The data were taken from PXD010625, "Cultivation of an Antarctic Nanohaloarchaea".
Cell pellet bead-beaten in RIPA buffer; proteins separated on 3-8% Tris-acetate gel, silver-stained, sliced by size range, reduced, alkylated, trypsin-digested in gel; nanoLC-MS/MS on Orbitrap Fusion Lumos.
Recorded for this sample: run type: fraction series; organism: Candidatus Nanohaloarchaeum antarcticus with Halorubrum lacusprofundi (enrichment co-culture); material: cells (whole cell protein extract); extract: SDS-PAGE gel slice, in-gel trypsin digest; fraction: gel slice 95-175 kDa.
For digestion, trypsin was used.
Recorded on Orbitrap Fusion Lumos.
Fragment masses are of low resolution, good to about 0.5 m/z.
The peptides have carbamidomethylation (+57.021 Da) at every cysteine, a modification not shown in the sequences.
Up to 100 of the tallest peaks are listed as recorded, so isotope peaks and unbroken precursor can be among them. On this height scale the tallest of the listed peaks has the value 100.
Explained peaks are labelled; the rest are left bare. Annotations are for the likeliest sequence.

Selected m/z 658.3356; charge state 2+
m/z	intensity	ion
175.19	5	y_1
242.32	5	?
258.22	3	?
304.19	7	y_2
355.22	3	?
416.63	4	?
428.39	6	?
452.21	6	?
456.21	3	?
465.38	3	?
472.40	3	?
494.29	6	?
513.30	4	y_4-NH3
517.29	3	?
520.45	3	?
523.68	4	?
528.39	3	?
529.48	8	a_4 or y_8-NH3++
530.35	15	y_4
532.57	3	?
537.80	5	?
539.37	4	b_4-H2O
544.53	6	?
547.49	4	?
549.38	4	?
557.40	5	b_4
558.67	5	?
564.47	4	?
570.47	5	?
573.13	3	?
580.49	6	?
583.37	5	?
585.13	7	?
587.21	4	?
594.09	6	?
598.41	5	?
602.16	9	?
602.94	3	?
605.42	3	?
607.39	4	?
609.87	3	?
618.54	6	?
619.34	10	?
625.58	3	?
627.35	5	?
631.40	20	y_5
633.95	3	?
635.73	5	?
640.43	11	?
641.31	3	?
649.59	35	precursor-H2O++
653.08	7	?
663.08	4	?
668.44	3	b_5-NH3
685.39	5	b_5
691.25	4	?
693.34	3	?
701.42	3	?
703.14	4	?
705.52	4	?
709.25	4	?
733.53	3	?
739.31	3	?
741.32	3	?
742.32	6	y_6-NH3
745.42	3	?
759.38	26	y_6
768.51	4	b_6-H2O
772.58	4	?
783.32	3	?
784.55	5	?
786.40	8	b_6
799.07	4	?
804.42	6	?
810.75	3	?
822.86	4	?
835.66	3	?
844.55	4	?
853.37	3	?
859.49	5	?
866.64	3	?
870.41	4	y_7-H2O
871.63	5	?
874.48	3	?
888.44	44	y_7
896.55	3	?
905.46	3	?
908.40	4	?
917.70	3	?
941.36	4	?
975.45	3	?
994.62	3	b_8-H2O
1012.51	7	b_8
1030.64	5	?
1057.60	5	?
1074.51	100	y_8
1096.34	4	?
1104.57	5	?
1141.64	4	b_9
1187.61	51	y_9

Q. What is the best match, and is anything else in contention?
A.
* KLWEQTPEER (0.99)

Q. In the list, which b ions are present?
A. b4, b5, b6, b8 and b9.

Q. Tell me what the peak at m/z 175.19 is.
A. That's y_1 at m/z 175.19, in other words the last residue (R), charge 1+.

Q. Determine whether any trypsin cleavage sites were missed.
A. 1, C-terminal to K1.